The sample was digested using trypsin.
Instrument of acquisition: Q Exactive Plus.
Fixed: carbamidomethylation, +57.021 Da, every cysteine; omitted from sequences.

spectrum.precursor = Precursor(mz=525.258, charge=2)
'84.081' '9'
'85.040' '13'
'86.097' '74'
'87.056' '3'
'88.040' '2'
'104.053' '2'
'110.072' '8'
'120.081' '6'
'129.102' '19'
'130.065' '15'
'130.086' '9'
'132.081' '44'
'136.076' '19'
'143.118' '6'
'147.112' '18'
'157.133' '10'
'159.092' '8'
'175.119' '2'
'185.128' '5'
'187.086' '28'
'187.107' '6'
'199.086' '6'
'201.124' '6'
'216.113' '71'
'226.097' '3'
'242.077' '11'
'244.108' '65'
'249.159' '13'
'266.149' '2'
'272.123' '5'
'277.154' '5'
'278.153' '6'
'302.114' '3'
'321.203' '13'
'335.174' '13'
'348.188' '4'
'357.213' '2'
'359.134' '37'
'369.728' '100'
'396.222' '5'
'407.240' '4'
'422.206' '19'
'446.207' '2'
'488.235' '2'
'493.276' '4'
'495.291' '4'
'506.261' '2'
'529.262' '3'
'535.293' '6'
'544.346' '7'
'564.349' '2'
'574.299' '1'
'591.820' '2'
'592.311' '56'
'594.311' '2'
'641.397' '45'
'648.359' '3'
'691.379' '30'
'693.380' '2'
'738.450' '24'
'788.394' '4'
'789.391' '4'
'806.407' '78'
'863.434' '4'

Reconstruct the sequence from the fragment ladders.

The precursor's neutral mass is 1048.501 Da, given m/z 525.258 and charge 2+.

y ladder (C-terminus first), start = water + proton (19.018):
y1 147.112: +128.094 = K
y2 278.153: +131.041 = M
y3 335.174: +57.021 = G
y4 422.206: +87.032 = S
y5 535.293: +113.087 = L/I
y6 592.311: +57.018 = G
y7 691.379: +99.068 = V
y8 806.407: +115.028 = D
Subtracting the last y ion from MH+: 243.10 = a gap that may be D + Q, or E + N, or G + W (this step gives no order)

b ions in order from the N-terminus, measured from a proton (1.007):
b2 244.108: +243.101 = a gap that may be D + Q, or E + N, or G + W (this step gives no order)
b3 359.134: +115.026 = D

These steps get as far as <243.101>DVGLSGMK, leaving the gaps open. Mass does not tell L from I, so L stands for either.

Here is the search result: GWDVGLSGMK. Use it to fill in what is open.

- GW: calculated 243.101, observed 243.101
Total: 1048.501 Da calculated, 1048.501 Da from the precursor.

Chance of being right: 99%
Identified fragments:
806.407 y8
86.097 Imm-L/I
216.113 a2
244.108 b2
592.311 y6
359.134 b3
691.379 y7
422.206 y4
129.102 y1-H2O
147.112 y1
335.174 y3
130.086 y1-NH3
84.081 Imm-K-NH3
159.092 Imm-W
535.293 y5
201.124 internal LS
278.153 y2
272.123 internal DVG
788.394 y8-H2O
302.114 internal WD
226.097 b2-H2O
104.053 Imm-M
488.235 y9-NH3(2+)
357.213 internal VGLS
88.040 Imm-D
574.299 y6-H2O